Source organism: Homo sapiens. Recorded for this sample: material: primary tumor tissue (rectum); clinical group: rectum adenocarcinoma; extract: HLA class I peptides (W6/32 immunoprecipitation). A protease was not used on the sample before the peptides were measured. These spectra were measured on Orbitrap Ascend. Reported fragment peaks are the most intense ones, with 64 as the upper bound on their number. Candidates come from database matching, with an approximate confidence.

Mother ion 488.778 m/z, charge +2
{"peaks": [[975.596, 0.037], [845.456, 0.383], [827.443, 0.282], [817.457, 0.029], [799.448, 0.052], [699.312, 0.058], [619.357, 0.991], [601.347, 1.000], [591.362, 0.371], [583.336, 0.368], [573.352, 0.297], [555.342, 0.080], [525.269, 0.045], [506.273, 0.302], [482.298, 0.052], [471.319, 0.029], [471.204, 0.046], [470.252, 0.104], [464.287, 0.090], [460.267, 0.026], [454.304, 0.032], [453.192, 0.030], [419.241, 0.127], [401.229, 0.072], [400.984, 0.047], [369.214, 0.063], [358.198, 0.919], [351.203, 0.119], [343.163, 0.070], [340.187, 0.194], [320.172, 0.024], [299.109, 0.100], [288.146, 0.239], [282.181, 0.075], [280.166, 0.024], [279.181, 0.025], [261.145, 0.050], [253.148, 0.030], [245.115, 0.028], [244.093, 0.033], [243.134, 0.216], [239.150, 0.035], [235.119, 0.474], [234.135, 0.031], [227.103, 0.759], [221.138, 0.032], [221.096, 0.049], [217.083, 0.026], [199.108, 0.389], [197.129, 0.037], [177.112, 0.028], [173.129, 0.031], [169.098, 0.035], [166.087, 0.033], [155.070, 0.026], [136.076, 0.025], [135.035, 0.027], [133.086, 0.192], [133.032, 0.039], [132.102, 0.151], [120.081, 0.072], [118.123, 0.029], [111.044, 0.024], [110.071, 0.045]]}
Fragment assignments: 132.102 (y1); 261.145 (y2); 358.198 (y3); 235.119 (b2); 419.241 (b4); 506.273 (b5); 619.357 (b6); 845.456 (b8); 243.134 (y2-H2O); 340.187 (y3-H2O); 288.146 (b3-H2O); 401.229 (b4-H2O); 601.347 (b6-H2O); 827.443 (b8-H2O); 591.362 (a6); 817.457 (a8); 169.098 (internal PA); 199.108 (internal PE-CO); 227.103 (internal PE); 282.181 (internal PAL); 369.214 (internal PALS); 482.298 (internal PALSI); 110.071 (imm H)
Plausible peptides:
- HPALSIPEL	near certain
Calculated monoisotopic mass: 975.5389 Da
Share of listed intensity explained: 74%
Backbone bonds with an ion: 6 of 8
Protein: Glycogen phosphorylase, brain form (PYGB, P11216)